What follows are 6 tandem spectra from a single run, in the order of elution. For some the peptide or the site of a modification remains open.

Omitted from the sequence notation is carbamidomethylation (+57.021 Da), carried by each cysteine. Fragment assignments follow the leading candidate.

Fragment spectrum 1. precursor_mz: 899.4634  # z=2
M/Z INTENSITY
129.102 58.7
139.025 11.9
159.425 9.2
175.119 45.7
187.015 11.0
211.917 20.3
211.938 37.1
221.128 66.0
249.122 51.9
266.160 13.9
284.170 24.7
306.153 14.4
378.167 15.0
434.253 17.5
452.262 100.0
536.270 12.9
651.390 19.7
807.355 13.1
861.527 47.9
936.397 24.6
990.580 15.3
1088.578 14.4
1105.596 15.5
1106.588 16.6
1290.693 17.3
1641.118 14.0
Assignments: 284.170 -> y(2) +HK, 452.262 -> y(4) +PA, 651.390 -> y(6) +AK, 861.527 -> y(8) +PI, 990.580 -> y(9) +E, 1105.596 -> y(10) +D, 1290.693 -> y(12) +GK, 249.122 -> b(2) +TF, 378.167 -> b(3) +E, 807.355 -> b(7), 936.397 -> b(8) +E, 129.102 -> y(1)-18, 266.160 -> y(2)-18, 434.253 -> y(4)-18, 1088.578 -> y(10)-17, 221.128 -> a(2), 306.153 -> internal-PAH
Best candidate: TFEEGKDEPIAKPAHK as its M+1 isotope, probability 99%
Calculated mass: 1795.9105 Da

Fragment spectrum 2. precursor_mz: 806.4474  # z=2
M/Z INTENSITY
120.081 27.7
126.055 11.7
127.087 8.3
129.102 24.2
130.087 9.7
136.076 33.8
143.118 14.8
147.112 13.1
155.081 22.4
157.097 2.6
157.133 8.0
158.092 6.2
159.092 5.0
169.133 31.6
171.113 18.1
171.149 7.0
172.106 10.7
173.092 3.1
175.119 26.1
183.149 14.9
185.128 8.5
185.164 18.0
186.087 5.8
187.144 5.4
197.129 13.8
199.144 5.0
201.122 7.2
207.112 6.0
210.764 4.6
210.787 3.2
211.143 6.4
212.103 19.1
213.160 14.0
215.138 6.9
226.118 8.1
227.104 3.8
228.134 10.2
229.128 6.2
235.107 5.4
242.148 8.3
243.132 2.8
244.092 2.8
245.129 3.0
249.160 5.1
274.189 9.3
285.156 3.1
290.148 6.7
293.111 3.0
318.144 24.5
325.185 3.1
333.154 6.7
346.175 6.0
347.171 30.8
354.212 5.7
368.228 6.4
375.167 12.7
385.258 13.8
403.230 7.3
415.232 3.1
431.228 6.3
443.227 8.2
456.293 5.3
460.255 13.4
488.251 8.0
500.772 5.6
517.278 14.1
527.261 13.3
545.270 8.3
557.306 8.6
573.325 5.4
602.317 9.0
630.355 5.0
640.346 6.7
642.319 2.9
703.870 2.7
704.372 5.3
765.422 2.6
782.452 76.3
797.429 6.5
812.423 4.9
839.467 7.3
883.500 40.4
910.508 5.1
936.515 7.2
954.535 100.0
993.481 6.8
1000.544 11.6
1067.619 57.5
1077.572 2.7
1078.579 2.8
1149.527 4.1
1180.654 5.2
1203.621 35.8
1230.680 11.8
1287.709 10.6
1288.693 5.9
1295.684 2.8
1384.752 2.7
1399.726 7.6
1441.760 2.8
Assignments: 175.119 -> y(1) +R, 385.258 -> y(3) +PL, 456.293 -> y(4) +A, 782.452 -> y(7) +PQT, 883.500 -> y(8) +T, 954.535 -> y(9) +A, 1067.619 -> y(10) +I, 1230.680 -> y(11) +Y, 1287.709 -> y(12) +G, 1384.752 -> y(13) +P, 1441.760 -> y(14) +G, 171.113 -> b(2) +GI, 228.134 -> b(3) +G, 325.185 -> b(4) +P, 545.270 -> b(6) +GY, 158.092 -> y(1)-17, 368.228 -> y(3)-17, 765.422 -> y(7)-17, 936.515 -> y(9)-18, 527.261 -> b(6)-18, 640.346 -> b(7)-18, 812.423 -> b(9)-18, 143.118 -> a(2), 517.278 -> a(6), 127.087 -> internal-GP-28, 155.081 -> internal-GP, 157.133 -> internal-IA-28, 173.092 -> internal-AT, 183.149 -> internal-PL-28, 185.128 -> internal-IA, 211.143 -> internal-PL, 212.103 -> internal-GPG, 226.118 -> internal-PQ, 318.144 -> internal-PGY, 375.167 -> internal-GPGY, 431.228 -> internal-PGYI, 136.076 -> Y immonium
Best candidate: GIGPGYIATPQTAPLR, probability 70% or GLGPGYIATPQTAPLR, probability 30%
These differ only by I and L, which have the same mass.

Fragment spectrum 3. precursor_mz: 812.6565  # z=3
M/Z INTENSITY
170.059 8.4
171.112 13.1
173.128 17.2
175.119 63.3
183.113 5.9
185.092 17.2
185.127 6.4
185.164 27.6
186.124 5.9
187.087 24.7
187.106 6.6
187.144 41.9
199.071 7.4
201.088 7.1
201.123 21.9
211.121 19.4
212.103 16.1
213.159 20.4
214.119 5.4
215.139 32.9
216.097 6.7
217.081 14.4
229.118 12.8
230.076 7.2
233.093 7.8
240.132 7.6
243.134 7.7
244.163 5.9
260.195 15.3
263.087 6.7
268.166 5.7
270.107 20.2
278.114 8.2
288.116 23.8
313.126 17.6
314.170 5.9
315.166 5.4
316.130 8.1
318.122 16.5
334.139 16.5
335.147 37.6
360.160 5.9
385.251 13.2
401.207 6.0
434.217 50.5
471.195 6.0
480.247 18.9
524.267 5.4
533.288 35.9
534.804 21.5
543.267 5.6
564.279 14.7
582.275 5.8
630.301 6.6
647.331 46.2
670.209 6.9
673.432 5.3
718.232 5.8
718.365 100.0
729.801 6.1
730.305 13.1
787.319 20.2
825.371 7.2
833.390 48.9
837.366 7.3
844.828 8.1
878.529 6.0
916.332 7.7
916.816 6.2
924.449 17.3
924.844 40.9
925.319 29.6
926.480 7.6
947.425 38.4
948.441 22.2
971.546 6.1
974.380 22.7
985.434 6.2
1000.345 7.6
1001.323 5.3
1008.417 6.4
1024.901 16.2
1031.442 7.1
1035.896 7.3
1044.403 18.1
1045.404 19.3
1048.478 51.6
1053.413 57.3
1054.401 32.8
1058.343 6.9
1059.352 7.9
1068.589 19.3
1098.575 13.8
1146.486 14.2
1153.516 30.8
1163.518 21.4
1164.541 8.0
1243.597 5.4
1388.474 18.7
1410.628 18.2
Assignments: 175.119 -> y(1) +R, 335.147 -> y(2) +C, 434.217 -> y(3) +V, 533.288 -> y(4) +V, 647.331 -> y(5) +N, 718.365 -> y(6) +A, 833.390 -> y(7) +D, 947.425 -> y(8) +N, 1048.478 -> y(9) +T, 1163.518 -> y(10) +D, 787.319 -> y(13)^2 +D(+21.98)SW, 844.828 -> y(14)^2 +D, 924.844 -> y(15)^2 +C, 974.380 -> y(16)^2 +V, 1024.901 -> y(17)^2 +T, 1053.413 -> y(18)^2 +G, 1000.345 -> b(9), 1388.474 -> b(12) +SWD, 318.122 -> y(2)-17, 630.301 -> y(5)-17, 1031.442 -> y(9)-17, 1146.486 -> y(10)-17, 916.332 -> y(15)-17^2, 1044.403 -> y(18)-18^2, 313.126 -> b(3)-18, 471.195 -> b(5)-18, 730.305 -> b(7)-18, 173.128 -> internal-TV-28, 183.113 -> internal-TV-18, 186.124 -> internal-NV-28, 199.071 -> internal-DT-18, 201.123 -> internal-TV, 214.119 -> internal-NV, 216.097 -> internal-TN, 217.081 -> internal-DT, 230.076 -> internal-ND
Best candidate: GSWGTVCDDSWDTNDANVVCR and a sodium ion in place of a proton (+21.982 Da), position not fixed by the fragments, probability 90%

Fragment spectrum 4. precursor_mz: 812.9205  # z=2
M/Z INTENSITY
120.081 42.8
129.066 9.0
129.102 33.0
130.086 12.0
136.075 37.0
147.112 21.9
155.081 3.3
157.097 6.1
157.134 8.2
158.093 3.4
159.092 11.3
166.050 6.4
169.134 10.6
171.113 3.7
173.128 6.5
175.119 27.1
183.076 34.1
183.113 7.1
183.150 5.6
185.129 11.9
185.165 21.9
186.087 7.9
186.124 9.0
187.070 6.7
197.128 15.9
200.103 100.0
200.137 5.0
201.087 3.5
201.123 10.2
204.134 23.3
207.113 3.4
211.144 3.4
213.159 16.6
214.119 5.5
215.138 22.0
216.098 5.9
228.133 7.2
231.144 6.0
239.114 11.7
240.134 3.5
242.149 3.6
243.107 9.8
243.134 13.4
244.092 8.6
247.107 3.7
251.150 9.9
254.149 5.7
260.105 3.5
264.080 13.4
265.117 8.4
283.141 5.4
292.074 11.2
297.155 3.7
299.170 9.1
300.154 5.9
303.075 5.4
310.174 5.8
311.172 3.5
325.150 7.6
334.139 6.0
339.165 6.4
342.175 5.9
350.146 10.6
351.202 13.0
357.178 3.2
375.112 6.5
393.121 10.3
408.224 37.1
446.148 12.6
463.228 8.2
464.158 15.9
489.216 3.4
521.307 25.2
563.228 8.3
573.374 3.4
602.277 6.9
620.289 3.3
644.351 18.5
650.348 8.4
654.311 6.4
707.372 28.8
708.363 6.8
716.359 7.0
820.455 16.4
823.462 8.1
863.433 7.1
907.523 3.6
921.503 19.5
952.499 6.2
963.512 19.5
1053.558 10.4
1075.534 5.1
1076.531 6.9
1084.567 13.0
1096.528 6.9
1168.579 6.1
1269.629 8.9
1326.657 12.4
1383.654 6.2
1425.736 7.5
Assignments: 147.112 -> y(1) +K, 204.134 -> y(2) +G, 351.202 -> y(3) +F, 408.224 -> y(4) +G, 521.307 -> y(5) +I, 650.348 -> y(6) +E, 707.372 -> y(7) +G, 820.455 -> y(8) +L, 921.503 -> y(9) +T, 1084.567 -> y(10) +Y, 1326.657 -> y(13) +GGQ, 1425.736 -> y(14) +V, 200.103 -> b(2) +AQ, 299.170 -> b(3) +V, 129.102 -> y(1)-18, 130.086 -> y(1)-17, 186.124 -> y(2)-18, 183.076 -> b(2)-17, 339.165 -> b(4)-17, 157.097 -> internal-VG, 158.093 -> internal-GQ-28, 171.113 -> internal-LG, 186.087 -> internal-GQ, 187.070 -> internal-GE, 197.128 -> internal-TL-18, 200.137 -> internal-QV-28, 214.119 -> internal-VGG, 215.138 -> internal-TL, 228.133 -> internal-QV, 243.107 -> internal-GGQ, 243.134 -> internal-EI, 247.107 -> internal-YT-18, 265.117 -> internal-YT, 300.154 -> internal-LGE, 342.175 -> internal-QVGG, 357.178 -> internal-GEIG, 120.081 -> F immonium, 136.075 -> Y immonium
Best candidate: AQVGGQYTLGEIGFGK, probability 99%
Calculated mass: 1623.8257 Da
Peptide ends: one end was not made by the enzyme

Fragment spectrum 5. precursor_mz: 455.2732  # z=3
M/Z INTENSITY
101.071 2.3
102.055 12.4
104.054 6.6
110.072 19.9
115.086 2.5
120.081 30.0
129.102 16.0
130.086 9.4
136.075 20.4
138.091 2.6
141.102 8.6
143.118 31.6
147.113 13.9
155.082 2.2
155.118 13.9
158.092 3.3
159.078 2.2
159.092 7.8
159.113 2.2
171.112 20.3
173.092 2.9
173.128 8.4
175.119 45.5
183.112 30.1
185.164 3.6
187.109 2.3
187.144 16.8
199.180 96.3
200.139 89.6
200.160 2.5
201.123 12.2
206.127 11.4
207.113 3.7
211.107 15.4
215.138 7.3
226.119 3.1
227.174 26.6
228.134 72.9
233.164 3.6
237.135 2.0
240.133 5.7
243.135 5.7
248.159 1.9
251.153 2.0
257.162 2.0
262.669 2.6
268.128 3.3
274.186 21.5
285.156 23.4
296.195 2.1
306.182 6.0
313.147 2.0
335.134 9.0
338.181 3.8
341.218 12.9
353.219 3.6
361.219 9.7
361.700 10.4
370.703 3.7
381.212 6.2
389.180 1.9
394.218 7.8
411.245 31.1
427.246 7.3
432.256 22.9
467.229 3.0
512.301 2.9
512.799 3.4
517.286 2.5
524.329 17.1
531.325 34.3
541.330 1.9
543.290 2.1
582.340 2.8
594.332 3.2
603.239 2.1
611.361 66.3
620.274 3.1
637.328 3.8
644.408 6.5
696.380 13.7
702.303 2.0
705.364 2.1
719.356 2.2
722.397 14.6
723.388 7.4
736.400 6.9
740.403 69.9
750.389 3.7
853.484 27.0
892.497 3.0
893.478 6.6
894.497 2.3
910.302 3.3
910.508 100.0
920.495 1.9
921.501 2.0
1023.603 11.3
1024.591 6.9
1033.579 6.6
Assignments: 175.119 -> y(1) +R, 274.186 -> y(2) +V, 411.245 -> y(3) +H, 206.127 -> y(3)^2, 524.329 -> y(4) +L, 262.669 -> y(4)^2, 611.361 -> y(5) +S, 306.182 -> y(5)^2, 740.403 -> y(6) +E, 370.703 -> y(6)^2, 853.484 -> y(7) +L, 427.246 -> y(7)^2, 910.508 -> y(8) +G, 1023.603 -> y(9) +L, 512.301 -> y(9)^2, 227.174 -> b(2) +IL, 341.218 -> b(3) +N, 158.092 -> y(1)-17, 257.162 -> y(2)-17, 394.218 -> y(3)-17, 594.332 -> y(5)-17, 722.397 -> y(6)-18, 361.700 -> y(6)-18^2, 892.497 -> y(8)-18, 893.478 -> y(8)-17, 199.180 -> a(2), 143.118 -> internal-LG-28, 171.112 -> internal-LG, 173.128 -> internal-SL-28, 183.112 -> internal-SL-18, 200.139 -> internal-LN-28, 201.123 -> internal-SL, 215.138 -> internal-LE-28, 228.134 -> internal-LN, 237.135 -> internal-HV, 243.135 -> internal-LE, 285.156 -> internal-NLG, 338.181 -> internal-SLH, 102.055 -> E immonium, 110.072 -> H immonium, 512.799 -> y(9)^2 M+1
Best candidate: ILNLGLESLHVR, probability 99%
Calculated mass: 1362.7983 Da
Peptide ends: one end was not made by the enzyme

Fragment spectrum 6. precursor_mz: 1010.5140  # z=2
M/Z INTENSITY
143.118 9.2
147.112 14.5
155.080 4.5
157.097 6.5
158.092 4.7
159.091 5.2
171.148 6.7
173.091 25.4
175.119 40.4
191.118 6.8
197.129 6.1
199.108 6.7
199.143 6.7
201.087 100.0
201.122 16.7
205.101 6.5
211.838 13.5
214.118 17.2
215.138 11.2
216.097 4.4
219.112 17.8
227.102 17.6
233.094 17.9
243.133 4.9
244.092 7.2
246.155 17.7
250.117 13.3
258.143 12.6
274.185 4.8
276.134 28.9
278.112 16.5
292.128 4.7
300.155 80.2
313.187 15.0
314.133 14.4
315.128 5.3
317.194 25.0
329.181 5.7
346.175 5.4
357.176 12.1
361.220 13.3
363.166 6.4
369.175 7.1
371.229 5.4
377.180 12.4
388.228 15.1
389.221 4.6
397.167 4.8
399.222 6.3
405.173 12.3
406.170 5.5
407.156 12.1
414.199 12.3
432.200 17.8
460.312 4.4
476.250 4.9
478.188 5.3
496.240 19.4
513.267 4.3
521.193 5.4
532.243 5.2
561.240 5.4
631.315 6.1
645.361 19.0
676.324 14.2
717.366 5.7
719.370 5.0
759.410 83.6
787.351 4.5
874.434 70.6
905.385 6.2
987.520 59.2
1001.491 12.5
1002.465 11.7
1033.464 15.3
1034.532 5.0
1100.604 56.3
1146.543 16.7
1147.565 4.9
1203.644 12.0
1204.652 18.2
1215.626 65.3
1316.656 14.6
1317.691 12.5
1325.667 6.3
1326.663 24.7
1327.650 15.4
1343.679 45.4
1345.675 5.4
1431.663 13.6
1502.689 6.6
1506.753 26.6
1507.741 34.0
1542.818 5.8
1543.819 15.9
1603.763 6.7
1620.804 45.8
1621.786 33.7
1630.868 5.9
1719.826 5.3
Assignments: 175.119 -> y(1) +R, 246.155 -> y(2) +A, 317.194 -> y(3) +A, 388.228 -> y(4) +A, 645.361 -> y(7) +GSL, 759.410 -> y(8) +N, 874.434 -> y(9) +D, 987.520 -> y(10) +L, 1100.604 -> y(11) +L, 1215.626 -> y(12) +D, 1343.679 -> y(13) +Q, 1506.753 -> y(14) +Y, 1620.804 -> y(15) +N, 201.087 -> b(2) +AE, 300.155 -> b(3) +V, 399.222 -> b(4) +V, 513.267 -> b(5) +N, 676.324 -> b(6) +Y, 1431.663 -> b(13), 158.092 -> y(1)-17, 1325.667 -> y(13)-18, 1326.663 -> y(13)-17, 1603.763 -> y(15)-17, 496.240 -> b(5)-17, 787.351 -> b(7)-17, 173.091 -> a(2), 371.229 -> a(4), 1001.491 -> precursor-17^2, 171.148 -> internal-VV-28, 199.143 -> internal-VV, 201.122 -> internal-SL, 214.118 -> internal-VN, 216.097 -> internal-QD-28, 244.092 -> internal-QD, 250.117 -> internal-NY-28, 258.143 -> internal-GSL, 278.112 -> internal-NY, 292.128 -> internal-YQ, 313.187 -> internal-VVN, 329.181 -> internal-GSLA, 357.176 -> internal-QDL, 377.180 -> internal-VNY, 406.170 -> internal-NYQ, 407.156 -> internal-YQD, 476.250 -> internal-VVNY
Best candidate: AEVVNYQDLLDNGSLAAAR as its M+1 isotope, probability 99%
Calculated mass: 2018.0069 Da

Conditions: Multi-omics study (metagenomics, metatranscriptomics, metabolomics and metaproteomics) of fecal microbiomes from people with Parkinson's disease, people with idiopathic REM sleep behaviour disorder (a prodrome of Parkinson's disease) and healthy controls. These runs are label-free metaproteomics of stool samples, aimed at functional differences of the gut microbiome between the groups. The sample: organism: human gut metagenome; material: feces. Proteolysis was carried out with trypsin. Acquisition was done on Q Exactive HF.